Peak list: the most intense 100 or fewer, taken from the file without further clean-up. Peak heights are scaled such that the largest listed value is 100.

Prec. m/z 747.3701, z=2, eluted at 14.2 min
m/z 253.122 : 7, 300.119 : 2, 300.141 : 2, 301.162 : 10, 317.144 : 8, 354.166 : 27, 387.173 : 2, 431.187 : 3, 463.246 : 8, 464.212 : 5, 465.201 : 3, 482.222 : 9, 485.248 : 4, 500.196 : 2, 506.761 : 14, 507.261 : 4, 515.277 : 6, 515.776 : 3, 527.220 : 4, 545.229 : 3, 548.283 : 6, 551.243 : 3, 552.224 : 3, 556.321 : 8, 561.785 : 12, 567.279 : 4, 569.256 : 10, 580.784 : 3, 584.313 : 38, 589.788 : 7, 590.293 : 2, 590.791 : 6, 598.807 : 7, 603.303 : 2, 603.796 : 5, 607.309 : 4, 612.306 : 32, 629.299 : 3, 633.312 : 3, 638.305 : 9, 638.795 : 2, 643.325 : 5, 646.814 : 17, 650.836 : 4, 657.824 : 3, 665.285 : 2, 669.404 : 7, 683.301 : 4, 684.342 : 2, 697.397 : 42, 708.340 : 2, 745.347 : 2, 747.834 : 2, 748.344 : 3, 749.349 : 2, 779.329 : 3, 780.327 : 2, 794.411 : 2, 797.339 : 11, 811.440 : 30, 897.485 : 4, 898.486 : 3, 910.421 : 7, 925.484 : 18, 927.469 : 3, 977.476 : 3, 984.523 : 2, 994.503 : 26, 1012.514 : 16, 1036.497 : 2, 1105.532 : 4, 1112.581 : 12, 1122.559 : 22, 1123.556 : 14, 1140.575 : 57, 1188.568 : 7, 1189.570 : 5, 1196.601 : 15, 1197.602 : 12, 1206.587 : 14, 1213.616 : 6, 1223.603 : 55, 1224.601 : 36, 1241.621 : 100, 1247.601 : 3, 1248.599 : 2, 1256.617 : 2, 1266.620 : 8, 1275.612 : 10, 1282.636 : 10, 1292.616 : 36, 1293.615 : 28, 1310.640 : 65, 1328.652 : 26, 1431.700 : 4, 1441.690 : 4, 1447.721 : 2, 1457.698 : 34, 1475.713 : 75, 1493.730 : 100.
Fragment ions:
- y_2+, 253.122
- y_3+, 354.166
- y_4+, 482.222
- y_5+, 569.256
- y_6+, 683.301
- y_7+, 797.339
- y_8+, 910.421
- b_3+, 301.162
- b_5+, 485.248
- b_6+, 584.313
- b_7+, 697.397
- b_8+, 811.440
- b_9+, 925.484
- b_9++, 463.246
- b_10+, 1012.514
- b_10++, 506.761
- b_11+, 1140.575
- b_12+, 1241.621
- b_13+, 1328.652
- y_4-H2O+, 464.212
- y_4-NH3+, 465.201
- y_5-H2O+, 551.243
- y_5-NH3+, 552.224
- y_6-H2O+, 665.285
- y_7-H2O+, 779.329
- b_8-NH3+, 794.411
- b_10-H2O+, 994.503
- b_11-H2O+, 1122.559
- b_11-H2O++, 561.785
- b_12-H2O+, 1223.603
- b_12-H2O++, 612.306
- b_13-H2O+, 1310.640
- a_6+, 556.321
- a_7+, 669.404
- a_9+, 897.485
- a_10+, 984.523
- a_11+, 1112.581
- parent+, 1493.730
- internal SQT, 317.144
- internal NSQT, 431.187
- b_10++ isotope, 507.261
- y_7-H2O+ isotope, 780.327
- a_9+ isotope, 898.486
- b_11-H2O+ isotope, 1123.556
- b_12-H2O+ isotope, 1224.601
ID: SGRPSVLNNSQTSF
Estimated confidence: very high, 99%
PTMs: none | Precursor mass error: -0.9 ppm | Matched intensity: 68% | Backbone bonds with an ion: 10 of 13

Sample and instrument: Sample organism: Akkermansia muciniphila ATCC BAA-835. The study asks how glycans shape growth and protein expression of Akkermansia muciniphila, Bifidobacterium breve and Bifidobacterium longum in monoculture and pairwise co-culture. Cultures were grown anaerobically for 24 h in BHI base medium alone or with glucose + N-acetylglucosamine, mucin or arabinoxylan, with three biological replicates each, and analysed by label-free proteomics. Conditions of this sample: strain: ATCC BAA-835; treatment: monoculture; medium: BHI base medium; material: cell pellet; time: 24 h. The peptides result from digestion with trypsin. Data were collected on timsTOF Pro.